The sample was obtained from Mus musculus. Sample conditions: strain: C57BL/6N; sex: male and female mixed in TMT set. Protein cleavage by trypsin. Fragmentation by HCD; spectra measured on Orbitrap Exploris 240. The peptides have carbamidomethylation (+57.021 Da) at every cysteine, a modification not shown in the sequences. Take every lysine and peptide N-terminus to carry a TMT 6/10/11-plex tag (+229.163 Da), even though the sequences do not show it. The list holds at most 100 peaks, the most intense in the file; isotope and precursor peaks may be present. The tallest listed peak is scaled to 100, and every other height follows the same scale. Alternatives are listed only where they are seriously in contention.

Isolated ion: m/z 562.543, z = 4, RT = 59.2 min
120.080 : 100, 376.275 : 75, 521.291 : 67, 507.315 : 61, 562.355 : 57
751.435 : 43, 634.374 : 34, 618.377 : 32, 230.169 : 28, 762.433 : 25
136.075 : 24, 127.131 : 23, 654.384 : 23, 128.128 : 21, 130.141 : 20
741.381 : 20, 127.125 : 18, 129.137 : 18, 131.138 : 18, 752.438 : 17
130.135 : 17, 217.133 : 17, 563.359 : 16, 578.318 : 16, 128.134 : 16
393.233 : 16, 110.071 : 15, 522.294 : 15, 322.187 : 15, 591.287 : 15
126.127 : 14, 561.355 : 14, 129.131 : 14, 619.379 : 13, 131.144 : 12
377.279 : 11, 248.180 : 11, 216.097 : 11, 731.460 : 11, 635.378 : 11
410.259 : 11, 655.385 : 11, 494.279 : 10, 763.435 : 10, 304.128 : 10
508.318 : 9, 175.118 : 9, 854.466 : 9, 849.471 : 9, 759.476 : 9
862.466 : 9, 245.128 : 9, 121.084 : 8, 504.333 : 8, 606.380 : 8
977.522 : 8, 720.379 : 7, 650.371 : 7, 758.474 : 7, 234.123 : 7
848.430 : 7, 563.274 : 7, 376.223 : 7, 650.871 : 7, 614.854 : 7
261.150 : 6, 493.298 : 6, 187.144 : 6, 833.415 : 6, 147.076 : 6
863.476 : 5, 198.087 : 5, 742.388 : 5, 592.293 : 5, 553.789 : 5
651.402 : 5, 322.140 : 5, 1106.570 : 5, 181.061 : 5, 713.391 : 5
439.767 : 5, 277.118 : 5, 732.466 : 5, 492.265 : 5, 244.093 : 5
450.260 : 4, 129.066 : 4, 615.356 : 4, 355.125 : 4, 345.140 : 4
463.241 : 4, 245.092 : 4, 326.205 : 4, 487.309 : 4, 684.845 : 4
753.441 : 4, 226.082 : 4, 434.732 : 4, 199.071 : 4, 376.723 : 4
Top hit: YQLQSQENFEPFMK
Certainty: 99%
Other candidates: -
PTMs: only the fixed ones
Molecular formula: C97[13C]8H157N21[15N]2O29S
Theoretical neutral mass: 2246.1447 Da
Matched intensity: 65%
Protein match: Fatty acid-binding protein, liver (Fabp1, P12710)
Order not shown by the fragments: N8-E10
Interpreted peaks:
imm. F	120.080
imm. F 13C	121.084
reporter	126.127
reporter	127.125
reporter	127.131
reporter	128.128
reporter	128.134
reporter	129.131
reporter	129.137
reporter	130.135
reporter	130.141
reporter	131.138
reporter	131.144
imm. Y	136.075
int(QS-H2O)	198.087
int(QS)	216.097
int(PF-CO)	217.133
int(EN-H2O)	226.082
cleaved tag	230.169
int(EN)	244.093
int(PF)	245.128
int(FE)	277.118
int(SQE)	345.140
y4 2+	376.223
y1	376.275
y4 2+ 13C	376.723
y1 13C	377.279
b1	393.233
a2	493.298
y2	507.315
y2 13C	508.318
b2	521.291
b2 13C	522.294
a3	606.380
b3	634.374
b3 13C	635.378
y3	654.384
y3 13C	655.385
y4	751.435
y4 13C	752.438
y4 13C2	753.441
b4	762.433
b4 13C	763.435
b5	849.471
y5-H2O	862.466
y5-H2O 13C	863.476
b6	977.522
b7	1106.570